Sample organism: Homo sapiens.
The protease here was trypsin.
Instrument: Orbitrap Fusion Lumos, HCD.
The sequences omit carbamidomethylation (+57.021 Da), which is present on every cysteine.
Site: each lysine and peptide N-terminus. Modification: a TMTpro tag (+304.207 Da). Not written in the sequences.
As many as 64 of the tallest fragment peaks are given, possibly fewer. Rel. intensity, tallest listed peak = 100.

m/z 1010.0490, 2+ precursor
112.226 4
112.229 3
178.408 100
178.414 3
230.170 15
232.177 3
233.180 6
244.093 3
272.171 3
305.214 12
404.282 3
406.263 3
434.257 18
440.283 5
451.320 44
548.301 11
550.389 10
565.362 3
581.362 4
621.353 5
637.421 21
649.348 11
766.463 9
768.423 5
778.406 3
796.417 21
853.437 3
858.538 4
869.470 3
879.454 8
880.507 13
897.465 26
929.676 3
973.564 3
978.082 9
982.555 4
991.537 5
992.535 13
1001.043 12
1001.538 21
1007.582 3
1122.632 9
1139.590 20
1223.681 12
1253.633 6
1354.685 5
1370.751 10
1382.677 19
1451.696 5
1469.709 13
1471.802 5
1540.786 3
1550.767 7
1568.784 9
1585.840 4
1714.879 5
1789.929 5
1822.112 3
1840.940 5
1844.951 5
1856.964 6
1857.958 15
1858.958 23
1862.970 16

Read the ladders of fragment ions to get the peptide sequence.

The precursor has m/z 1010.0490 and charge 2+, which gives a neutral mass of 2018.083 Da.

y ladder, read from the C-terminal end, beginning with water plus a proton (19.018):
y1 451.320: +432.302 = K(+304.21)
y2 550.389: +99.069 = V
y3 637.421: +87.032 = S
y4 766.463: +129.042 = E
y5 880.507: +114.044 = N
y7 1122.632: +242.125 = a gap that may be E + L/I (this step gives no order)
y8 1223.681: +101.049 = T
y9 1370.751: +147.070 = F
y10 1471.802: +101.051 = T
y11 1585.840: +114.038 = N
The last y ion falls 433.25 short of MH+, which corresponds to E with the terminal +304.21

From the N-terminus, the b series, with one proton (1.007) as its origin:
b1 434.257: +433.250 = E with the terminal +304.21
b2 548.301: +114.044 = N
b3 649.348: +101.047 = T
b4 796.417: +147.069 = F
b5 897.465: +101.048 = T
b7 1139.590: +242.125 = a gap that may be E + L/I (this step gives no order)
b8 1253.633: +114.043 = N
b9 1382.677: +129.044 = E
b10 1469.709: +87.032 = S
b11 1568.784: +99.075 = V
What remains between the final b ion and the whole peptide (MH+, less water)? 432.30 = K(+304.21)

Combined: ENTFT[gap 242.125]NESVK. These steps give only the mass of each gap.

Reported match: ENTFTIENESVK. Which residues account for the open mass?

- IE: calculated 242.127, observed 242.125
Peptide mass: 2018.082 Da (calculated).

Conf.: 0.99
Peak identities: {"y1": 451.320, "b5": 897.465, "y3": 637.421, "precursor-NH3++": 1001.538, "b4": 796.417, "b7": 1139.590, "b9": 1382.677, "b1": 434.257, "y5": 880.507, "b10": 1469.709, "b6-H2O": 992.535, "precursor-H2O++": 1001.043, "cleaved tag": 305.214, "y8": 1223.681, "b3": 649.348, "b2": 548.301, "y2": 550.389, "y9": 1370.751, "y4": 766.463, "b11": 1568.784, "y7": 1122.632, "b5-H2O": 879.454, "b11-H2O": 1550.767, "b8": 1253.633, "a4": 768.423, "b10-H2O": 1451.696, "a9": 1354.685, "y10": 1471.802, "a3": 621.353, "y6-H2O": 991.537, "y11": 1585.840, "a1": 406.263, "a11": 1540.786, "b4-H2O": 778.406, "internal-EN": 244.093, "a5": 869.470}